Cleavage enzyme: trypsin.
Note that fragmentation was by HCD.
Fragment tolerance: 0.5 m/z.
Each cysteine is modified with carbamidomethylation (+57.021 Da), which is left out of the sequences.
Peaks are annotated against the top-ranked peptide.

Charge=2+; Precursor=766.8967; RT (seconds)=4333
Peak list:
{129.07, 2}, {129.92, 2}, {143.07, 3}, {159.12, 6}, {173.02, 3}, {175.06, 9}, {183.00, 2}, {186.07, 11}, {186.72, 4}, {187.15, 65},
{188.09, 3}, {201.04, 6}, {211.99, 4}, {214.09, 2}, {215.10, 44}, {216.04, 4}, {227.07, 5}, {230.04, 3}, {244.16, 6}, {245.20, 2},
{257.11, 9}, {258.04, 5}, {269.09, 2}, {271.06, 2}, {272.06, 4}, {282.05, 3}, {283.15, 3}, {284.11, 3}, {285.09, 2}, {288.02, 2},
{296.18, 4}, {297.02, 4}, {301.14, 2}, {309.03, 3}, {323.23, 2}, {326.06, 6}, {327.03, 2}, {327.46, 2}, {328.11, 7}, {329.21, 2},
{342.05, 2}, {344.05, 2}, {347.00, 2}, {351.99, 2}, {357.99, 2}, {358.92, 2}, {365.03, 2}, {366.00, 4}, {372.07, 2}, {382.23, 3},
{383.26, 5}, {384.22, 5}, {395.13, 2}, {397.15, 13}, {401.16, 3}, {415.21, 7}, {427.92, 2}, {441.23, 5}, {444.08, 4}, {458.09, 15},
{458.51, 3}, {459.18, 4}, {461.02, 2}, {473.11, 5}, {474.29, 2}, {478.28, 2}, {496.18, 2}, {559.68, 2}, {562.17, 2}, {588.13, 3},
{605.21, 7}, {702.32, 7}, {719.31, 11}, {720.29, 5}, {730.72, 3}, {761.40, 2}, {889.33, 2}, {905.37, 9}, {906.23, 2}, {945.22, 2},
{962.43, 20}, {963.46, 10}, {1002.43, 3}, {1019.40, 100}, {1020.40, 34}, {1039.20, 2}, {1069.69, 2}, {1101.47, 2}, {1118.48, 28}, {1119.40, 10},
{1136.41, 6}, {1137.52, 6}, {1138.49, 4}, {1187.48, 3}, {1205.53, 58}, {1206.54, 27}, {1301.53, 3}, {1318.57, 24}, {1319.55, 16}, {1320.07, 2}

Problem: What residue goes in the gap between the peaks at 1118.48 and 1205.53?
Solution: That is a gap of 87.05, so it matches serine (S) (residue mass 87.03).

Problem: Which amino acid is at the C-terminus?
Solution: Arginine, symbol R.

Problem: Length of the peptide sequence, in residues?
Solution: A total of 14 residues.

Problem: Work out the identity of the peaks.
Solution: 175.06 y1, 401.16 y3, 458.09 y4, 605.21 y5, 719.31 y6, 905.37 y7, 962.43 y8, 1019.40 y9, 1118.48 y10, 559.68 y10²⁺, 1205.53 y11, 1318.57 y12, 215.10 b2, 328.11 b3, 415.21 b4, 384.22 y3-NH3, 441.23 y4-NH3, 702.32 y6-NH3, 1002.43 y9-NH3, 1101.47 y10-NH3, 1187.48 y11-H2O, 1301.53 y12-NH3, 397.15 b4-H2O, 496.18 b5-H2O, 187.15 a2, 159.12 W immonium, 720.29 y6 iso1, 906.23 y7 iso1, 963.46 y8 iso1, 1020.40 y9 iso1, 1119.40 y10 iso1, 1206.54 y11 iso1, 1319.55 y12 iso1

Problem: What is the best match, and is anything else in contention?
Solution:
#1 TLLSVGGWNFGPER [very high]

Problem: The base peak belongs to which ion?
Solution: That's y9 at m/z 1019.40, in other words the last 9 residues (GGWNFGPER), charge 1+.

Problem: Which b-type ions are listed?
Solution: b2, b3 and b4.